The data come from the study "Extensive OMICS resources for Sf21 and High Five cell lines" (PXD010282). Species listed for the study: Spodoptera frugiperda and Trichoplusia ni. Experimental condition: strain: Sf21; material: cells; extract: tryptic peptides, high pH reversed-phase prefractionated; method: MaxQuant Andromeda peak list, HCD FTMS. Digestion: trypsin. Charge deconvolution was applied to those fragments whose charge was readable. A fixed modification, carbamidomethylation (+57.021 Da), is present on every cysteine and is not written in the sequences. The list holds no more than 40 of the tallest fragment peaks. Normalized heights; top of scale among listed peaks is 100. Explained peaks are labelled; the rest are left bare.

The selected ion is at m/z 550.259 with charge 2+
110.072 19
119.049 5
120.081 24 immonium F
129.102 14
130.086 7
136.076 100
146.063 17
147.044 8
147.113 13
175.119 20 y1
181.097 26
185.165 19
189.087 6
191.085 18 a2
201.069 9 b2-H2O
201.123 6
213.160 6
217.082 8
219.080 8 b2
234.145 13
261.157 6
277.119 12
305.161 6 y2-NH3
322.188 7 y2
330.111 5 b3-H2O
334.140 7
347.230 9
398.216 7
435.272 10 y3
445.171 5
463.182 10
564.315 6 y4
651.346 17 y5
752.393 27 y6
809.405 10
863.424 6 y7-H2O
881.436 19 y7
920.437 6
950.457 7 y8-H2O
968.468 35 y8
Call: MSETSEIFR [99%]
Formula: C46H74N12O17S
Calculated monoisotopic mass: 1098.5016 Da
Intensity explained: 40%
Bond coverage: 8 of 8
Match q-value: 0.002
Peptide ends: one end was not made by the enzyme
Order not fixed by the main ion series: none